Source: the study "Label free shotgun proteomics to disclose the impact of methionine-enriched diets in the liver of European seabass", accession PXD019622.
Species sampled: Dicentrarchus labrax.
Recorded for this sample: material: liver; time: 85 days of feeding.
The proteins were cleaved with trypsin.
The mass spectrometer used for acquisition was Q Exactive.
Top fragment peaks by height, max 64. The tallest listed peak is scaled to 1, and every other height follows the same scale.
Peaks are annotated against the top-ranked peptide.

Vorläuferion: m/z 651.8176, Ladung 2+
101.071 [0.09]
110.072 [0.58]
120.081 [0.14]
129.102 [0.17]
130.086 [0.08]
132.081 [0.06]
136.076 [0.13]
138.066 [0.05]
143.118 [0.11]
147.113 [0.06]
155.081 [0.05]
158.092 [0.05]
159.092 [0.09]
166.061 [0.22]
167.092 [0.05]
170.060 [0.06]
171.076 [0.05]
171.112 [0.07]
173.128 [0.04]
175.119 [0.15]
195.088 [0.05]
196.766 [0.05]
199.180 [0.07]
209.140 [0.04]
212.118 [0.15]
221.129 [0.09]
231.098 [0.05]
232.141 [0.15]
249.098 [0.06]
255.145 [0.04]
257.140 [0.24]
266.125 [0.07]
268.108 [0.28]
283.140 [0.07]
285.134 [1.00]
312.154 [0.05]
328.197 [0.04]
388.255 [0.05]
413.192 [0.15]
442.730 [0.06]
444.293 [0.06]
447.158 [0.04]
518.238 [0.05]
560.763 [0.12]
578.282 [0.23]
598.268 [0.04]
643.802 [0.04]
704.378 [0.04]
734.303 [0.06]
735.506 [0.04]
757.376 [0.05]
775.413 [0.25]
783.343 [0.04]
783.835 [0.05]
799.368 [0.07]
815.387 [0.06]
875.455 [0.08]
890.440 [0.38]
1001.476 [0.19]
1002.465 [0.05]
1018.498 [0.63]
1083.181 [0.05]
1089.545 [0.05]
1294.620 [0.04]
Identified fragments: [(101.07, "imm. Q"), (110.07, "imm. H"), (120.08, "imm. F"), (143.12, "int(LG-28)"), (158.09, "y1-17"), (171.11, "int(LG)"), (175.12, "y1"), (232.14, "y2"), (257.14, "a2"), (266.13, "int(HQ)"), (285.13, "b2"), (328.20, "y3-17"), (413.19, "b3"), (444.29, "y4"), (578.28, "y10(2+)"), (704.38, "y6"), (775.41, "y7"), (890.44, "y8"), (1001.48, "y9-17"), (1018.50, "y9")]
Putative peptide: FHQDAMEVLGR (high)
Formula: C56H87N17O17S; Monoisotopic mass: 1301.6187 Da; Matched intensity: 60%; Bond coverage: 8 of 10; Species: Dicentrarchus labrax